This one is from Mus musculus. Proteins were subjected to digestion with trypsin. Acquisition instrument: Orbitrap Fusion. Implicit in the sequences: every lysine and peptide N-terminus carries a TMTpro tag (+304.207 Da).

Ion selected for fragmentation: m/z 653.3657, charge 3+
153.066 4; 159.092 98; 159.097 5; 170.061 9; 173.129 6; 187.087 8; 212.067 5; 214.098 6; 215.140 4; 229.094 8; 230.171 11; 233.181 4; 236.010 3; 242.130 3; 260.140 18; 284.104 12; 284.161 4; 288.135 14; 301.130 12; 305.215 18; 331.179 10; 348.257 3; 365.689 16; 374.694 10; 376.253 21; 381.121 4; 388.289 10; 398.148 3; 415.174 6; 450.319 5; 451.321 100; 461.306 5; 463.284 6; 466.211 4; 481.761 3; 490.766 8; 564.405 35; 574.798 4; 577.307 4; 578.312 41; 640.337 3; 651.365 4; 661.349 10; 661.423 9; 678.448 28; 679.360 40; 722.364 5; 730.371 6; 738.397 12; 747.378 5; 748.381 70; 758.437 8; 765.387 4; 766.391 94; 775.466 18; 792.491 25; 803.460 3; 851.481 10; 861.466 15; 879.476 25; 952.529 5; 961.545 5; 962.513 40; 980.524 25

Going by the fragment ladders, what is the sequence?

The precursor, m/z 653.3657 with charge state 3+, has neutral mass 1957.075 Da.

y ladder (C-terminus first), start = water + proton (19.018):
y1 451.321: +432.303 = K(+304.21)
y2 564.405: +113.084 = L/I
y3 678.448: +114.043 = N
y4 792.491: +114.043 = N
Last y -> MH+ (whole peptide): 1165.59 = unidentified residues

b series, read from the N-terminus, beginning at a proton (1.007):
b1 376.253: +375.246 = A with the terminal +304.21
b2 463.284: +87.031 = S
b3 578.312: +115.028 = D
b4 679.360: +101.048 = T
b5 766.391: +87.031 = S
b6 879.476: +113.085 = L/I
b7 980.524: +101.048 = T

Between the cleavages of b 980.524 and y 792.491, by the precursor mass: 186.07 = W

The spectrum matches ASDTSITWNNLK, whose calculated mass is 1957.077 Da. Telling L from I takes more than these masses.

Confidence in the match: secure
Matched peaks:
451.321	y1
564.405	y2
678.448	y3
792.491	y4
376.253	b1
463.284	b2
578.312	b3
679.360	b4
766.391	b5
879.476	b6
980.524	b7
661.423	y3-17
775.466	y4-17
961.545	y5-17
661.349	b4-18
748.381	b5-18
861.466	b6-18
962.513	b7-18
348.257	a1
651.365	a4
738.397	a5
851.481	a6
952.529	a7
215.140	internal IT
229.094	internal NN
260.140	internal TW-28
288.135	internal TW
301.130	internal WN
415.174	internal WNN
159.092	immonium W
305.215	whole tag